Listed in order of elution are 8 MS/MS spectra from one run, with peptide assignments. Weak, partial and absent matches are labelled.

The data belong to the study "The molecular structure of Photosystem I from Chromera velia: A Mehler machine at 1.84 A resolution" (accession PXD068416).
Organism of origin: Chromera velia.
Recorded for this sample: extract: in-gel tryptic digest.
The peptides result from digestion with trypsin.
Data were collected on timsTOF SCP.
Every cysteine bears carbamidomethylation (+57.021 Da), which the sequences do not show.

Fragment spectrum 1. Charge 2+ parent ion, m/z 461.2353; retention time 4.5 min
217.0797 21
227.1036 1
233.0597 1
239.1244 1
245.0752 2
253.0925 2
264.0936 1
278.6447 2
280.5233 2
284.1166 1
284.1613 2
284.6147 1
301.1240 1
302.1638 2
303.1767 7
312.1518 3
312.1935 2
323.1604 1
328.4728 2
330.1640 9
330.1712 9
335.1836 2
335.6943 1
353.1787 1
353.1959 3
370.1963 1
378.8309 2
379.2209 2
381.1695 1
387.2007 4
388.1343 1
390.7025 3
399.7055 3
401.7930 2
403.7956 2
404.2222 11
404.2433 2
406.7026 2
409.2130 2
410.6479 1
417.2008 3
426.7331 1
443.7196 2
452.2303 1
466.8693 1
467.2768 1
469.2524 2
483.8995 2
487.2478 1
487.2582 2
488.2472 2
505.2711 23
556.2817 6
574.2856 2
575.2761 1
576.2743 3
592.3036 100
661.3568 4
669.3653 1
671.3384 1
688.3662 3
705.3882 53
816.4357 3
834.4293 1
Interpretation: SELSTTQR
ID confidence: almost certain, 99%
Alternative assignments: none close
Share of listed intensity explained: 73%; Cleavages seen: 6 of 7; Protein match: photosystem I (psaB, D9IXI4)
What each peak is: 592.3036 -> y5, 705.3882 -> y6, 505.2711 -> y4, 217.0797 -> b2, 404.2222 -> y3, 330.1640 -> b3, 303.1767 -> y2, 387.2007 -> y3-NH3, 312.1518 -> b3-H2O, 417.2008 -> b4, 688.3662 -> y6-NH3, 353.1959 -> y6^2+, 487.2582 -> y4-H2O, 574.2856 -> y5-H2O, 488.2472 -> y4-NH3, 452.2303 -> prec-H2O^2+, 834.4293 -> y7, 575.2761 -> y5-NH3

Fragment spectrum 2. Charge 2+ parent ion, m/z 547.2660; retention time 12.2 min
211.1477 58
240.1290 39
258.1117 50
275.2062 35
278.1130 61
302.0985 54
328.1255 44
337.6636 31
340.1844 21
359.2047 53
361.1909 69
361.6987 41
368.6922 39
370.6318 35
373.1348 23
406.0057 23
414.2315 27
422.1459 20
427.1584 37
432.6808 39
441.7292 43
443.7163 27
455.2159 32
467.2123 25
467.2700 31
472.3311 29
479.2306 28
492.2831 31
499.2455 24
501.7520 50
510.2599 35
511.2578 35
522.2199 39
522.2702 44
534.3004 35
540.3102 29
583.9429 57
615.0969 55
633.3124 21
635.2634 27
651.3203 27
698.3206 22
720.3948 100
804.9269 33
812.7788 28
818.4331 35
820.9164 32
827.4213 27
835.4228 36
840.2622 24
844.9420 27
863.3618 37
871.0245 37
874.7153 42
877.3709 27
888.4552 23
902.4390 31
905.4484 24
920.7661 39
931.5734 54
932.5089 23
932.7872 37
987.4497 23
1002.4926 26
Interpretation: AGEDPIEYAK picked at isotope +1
ID confidence: about even, 50%
Alternative assignments: other, about even, 50%
What each peak is: 720.3948 -> y6, 258.1117 -> b3, 835.4228 -> y7, 510.2599 -> y4, 373.1348 -> b4

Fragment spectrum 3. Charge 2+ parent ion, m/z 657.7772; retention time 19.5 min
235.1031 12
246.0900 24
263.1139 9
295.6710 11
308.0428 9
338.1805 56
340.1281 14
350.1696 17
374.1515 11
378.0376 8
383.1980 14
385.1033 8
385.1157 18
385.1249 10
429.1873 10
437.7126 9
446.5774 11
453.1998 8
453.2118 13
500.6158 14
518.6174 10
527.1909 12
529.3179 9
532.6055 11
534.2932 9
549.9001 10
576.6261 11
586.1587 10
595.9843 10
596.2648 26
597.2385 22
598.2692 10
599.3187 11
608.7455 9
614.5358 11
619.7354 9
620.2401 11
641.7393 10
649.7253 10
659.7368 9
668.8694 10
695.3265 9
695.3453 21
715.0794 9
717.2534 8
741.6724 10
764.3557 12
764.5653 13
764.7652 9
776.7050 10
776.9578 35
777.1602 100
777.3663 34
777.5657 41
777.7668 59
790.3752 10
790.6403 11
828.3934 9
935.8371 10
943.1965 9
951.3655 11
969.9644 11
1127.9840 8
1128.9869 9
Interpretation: NMQDMVE[Methyl]DYR
ID confidence: about even, 40%
Alternative assignments: other, about even, 60%
What each peak is: 338.1805 -> y2, 596.2648 -> y4, 246.0900 -> b2, 453.2118 -> y3, 374.1515 -> b3, 695.3265 -> y5

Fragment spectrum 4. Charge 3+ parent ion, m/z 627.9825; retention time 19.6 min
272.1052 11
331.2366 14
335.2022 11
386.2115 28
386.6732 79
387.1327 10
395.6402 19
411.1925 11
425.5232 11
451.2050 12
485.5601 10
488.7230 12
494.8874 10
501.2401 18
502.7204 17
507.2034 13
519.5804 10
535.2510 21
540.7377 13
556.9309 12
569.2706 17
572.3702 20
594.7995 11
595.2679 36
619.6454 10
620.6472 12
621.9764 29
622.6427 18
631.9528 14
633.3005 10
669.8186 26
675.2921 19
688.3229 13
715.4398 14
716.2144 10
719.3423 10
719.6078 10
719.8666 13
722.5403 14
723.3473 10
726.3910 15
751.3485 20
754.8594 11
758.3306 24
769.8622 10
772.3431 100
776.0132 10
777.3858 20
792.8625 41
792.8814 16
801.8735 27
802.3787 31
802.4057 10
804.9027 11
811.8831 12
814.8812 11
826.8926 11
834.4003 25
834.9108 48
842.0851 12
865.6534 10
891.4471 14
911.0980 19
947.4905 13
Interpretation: TLNDM[Oxidation]RQEYE[Methyl]QLIAK
ID confidence: about even, 40%
Alternative assignments: other, about even, 60%
What each peak is: 621.9764 -> prec-H2O^3+, 834.4003 -> y13^2+, 777.3858 -> y12^2+, 572.3702 -> y5, 502.7204 -> b8^2+, 331.2366 -> y3, 715.4398 -> y6, 719.8666 -> y11^2+, 802.4057 -> y13-CH4SO^2+

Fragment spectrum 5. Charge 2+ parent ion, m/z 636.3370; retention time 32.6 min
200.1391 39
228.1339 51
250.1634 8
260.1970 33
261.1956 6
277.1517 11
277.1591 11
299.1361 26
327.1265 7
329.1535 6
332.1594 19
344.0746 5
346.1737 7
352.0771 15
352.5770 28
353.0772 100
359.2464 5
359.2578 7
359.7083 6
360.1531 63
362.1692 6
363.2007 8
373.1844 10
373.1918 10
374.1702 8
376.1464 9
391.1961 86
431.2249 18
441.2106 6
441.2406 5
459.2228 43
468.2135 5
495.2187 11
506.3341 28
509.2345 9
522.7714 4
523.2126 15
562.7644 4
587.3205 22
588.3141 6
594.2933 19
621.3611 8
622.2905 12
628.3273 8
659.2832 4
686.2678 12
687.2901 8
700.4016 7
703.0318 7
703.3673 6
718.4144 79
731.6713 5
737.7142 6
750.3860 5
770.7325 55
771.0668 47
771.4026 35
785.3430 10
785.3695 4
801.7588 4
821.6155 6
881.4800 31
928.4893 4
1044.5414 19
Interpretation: NIYYPDFVKL
ID confidence: almost certain, 99%
Alternative assignments: none close
Share of listed intensity explained: 48%; Cleavages seen: 6 of 9; Protein match: photosystem I (psaB, D9IXI4)
What each peak is: 391.1961 -> b3, 718.4144 -> y6, 360.1531 -> int(PDF), 228.1339 -> b2, 459.2228 -> int(PDFV), 200.1391 -> a2, 260.1970 -> y2, 881.4800 -> y7, 506.3341 -> y4, 587.3205 -> int(PDFVK), 1044.5414 -> y8, 373.1844 -> b3-H2O, 374.1702 -> b3-NH3, 363.2007 -> a3, 621.3611 -> y5, 700.4016 -> y6-H2O, 362.1692 -> int(DFV), 359.7083 -> y6^2+, 441.2406 -> y7^2+, 522.7714 -> y8^2+

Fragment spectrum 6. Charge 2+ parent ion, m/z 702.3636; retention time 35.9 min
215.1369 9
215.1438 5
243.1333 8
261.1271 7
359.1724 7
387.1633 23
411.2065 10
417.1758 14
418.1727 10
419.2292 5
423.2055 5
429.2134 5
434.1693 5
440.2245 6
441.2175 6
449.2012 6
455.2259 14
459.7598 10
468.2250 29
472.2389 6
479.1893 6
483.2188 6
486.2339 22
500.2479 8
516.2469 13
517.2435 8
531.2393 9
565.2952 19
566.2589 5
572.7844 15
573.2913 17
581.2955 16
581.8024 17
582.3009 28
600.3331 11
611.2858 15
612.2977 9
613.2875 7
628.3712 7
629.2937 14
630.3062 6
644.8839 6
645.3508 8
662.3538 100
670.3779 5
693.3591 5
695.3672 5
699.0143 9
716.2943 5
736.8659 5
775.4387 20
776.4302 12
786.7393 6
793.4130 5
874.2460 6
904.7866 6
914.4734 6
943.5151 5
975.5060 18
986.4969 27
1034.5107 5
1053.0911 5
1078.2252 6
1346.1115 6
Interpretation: ELWGE[Methyl]IPGFDVK
ID confidence: highly likely, 90%
Alternative assignments: none close
Share of listed intensity explained: 54%; Cleavages seen: 6 of 11; Protein match: photosystem I (psaB, D9IXI4)
What each peak is: 662.3538 -> y6, 468.2250 -> b4-H2O, 387.1633 -> int(WGE[Methyl]), 486.2339 -> b4, 775.4387 -> y7, 565.2952 -> y5, 975.5060 -> y9, 573.2913 -> y10-NH3^2+ M+1, 581.8024 -> y10^2+ M+1, 581.2955 -> y10^2+, 572.7844 -> y10-NH3^2+, 611.2858 -> b5-H2O, 417.1758 -> int(PGFD), 629.2937 -> b5, 516.2469 -> int(PGFDV), 411.2065 -> b3-H2O, 215.1369 -> a2, 243.1333 -> b2, 500.2479 -> int(LWGE[Methyl]), 693.3591 -> prec-H2O^2+, 429.2134 -> b3

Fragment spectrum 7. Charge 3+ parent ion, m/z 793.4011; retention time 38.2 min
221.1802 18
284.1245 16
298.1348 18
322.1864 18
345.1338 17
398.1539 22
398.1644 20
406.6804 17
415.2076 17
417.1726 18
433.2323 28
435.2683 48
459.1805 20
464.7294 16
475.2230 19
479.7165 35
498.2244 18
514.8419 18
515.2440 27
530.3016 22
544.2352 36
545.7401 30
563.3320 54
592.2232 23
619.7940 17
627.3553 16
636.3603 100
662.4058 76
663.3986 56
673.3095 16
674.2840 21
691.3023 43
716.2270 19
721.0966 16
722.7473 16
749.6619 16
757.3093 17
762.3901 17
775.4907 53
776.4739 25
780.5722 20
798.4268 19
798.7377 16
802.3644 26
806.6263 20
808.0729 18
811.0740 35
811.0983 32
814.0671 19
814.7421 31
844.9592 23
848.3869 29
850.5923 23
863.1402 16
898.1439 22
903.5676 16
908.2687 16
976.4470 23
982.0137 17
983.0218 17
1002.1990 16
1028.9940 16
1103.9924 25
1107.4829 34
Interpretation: SQVNDFPSTMPEGNVIVQIFR
ID confidence: highly likely, 90%
Alternative assignments: none close
Share of listed intensity explained: 34%; Cleavages seen: 9 of 20; Protein match: photosystem I (psaB, D9IXI4)
What each peak is: 636.3603 -> y11^2+, 662.4058 -> y5, 563.3320 -> y4, 775.4907 -> y6, 435.2683 -> y3, 691.3023 -> b6, 544.2352 -> b5, 1107.4829 -> b10, 976.4470 -> b9, 674.2840 -> b6-NH3, 322.1864 -> y2, 298.1348 -> b3-NH3, 627.3553 -> y11-H2O^2+, 284.1245 -> int(PEG)

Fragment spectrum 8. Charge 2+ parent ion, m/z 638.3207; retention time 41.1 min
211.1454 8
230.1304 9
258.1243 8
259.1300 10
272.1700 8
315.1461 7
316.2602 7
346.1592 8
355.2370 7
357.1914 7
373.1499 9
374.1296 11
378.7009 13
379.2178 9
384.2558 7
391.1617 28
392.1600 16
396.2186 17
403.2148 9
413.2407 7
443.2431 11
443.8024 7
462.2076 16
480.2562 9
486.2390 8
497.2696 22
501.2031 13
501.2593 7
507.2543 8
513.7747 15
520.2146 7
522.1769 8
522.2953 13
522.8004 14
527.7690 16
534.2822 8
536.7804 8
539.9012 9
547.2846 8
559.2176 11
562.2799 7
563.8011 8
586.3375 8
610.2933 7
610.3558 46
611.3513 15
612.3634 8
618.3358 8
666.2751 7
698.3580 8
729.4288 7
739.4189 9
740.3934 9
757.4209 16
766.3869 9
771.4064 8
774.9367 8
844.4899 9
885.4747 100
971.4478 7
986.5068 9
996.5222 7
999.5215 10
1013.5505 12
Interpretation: TPIANLFQWAD
ID confidence: about even, 55%
Alternative assignments: other, about even, 45%
What each peak is: 885.4747 -> b8, 610.3558 -> b6, 391.1617 -> y3, 497.2696 -> b5, 757.4209 -> b7, 501.2031 -> y4-H2O, 740.3934 -> b7-NH3, 373.1499 -> y3-H2O, 739.4189 -> b7-H2O, 666.2751 -> y5, 729.4288 -> a7